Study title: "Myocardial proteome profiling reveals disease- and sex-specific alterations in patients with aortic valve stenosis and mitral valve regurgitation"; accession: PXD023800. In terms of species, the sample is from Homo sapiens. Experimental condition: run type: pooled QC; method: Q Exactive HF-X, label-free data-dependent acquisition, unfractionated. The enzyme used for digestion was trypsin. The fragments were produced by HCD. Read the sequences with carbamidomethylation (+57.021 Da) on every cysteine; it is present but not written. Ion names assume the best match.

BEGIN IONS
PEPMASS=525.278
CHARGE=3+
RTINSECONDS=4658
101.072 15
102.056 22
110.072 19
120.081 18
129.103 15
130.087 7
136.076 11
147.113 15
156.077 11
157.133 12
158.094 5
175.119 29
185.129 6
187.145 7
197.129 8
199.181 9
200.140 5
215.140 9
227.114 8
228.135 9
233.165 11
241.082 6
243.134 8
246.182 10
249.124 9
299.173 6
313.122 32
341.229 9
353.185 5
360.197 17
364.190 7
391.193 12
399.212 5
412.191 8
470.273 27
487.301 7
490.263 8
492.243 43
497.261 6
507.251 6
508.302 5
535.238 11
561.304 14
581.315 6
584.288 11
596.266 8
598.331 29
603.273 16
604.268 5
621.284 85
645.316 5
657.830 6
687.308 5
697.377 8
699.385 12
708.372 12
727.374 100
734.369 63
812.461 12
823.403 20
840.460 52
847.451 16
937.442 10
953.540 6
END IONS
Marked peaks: none
Rank 1: unknown
Neutral mass: 1572.812 Da